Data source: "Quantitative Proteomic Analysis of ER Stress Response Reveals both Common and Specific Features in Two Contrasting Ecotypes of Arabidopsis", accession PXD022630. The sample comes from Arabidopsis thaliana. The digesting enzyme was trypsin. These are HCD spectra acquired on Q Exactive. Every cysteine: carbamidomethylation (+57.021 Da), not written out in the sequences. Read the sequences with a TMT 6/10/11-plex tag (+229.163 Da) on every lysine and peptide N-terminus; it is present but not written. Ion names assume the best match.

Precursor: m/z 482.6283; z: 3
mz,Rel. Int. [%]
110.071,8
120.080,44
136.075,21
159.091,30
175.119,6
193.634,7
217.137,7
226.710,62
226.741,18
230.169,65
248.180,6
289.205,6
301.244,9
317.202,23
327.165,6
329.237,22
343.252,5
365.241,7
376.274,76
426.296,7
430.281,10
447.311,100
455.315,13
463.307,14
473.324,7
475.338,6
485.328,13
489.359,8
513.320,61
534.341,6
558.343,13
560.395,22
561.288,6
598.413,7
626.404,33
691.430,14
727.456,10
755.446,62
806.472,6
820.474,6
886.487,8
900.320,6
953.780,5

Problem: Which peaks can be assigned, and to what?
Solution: 230.169: cleaved tag; 289.205: a1; 317.202: b1; 376.274: y1; 430.281: y2-NH3; 447.311: y2; 485.328: a3; 513.320: b3; 560.395: y3; 598.413: a4; 626.404: b4; 691.430: y4; 727.456: a5; 755.446: b5; 820.474: y5; 886.487: b6

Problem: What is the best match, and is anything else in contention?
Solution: SPVIEMIAK
Match probability: 0.99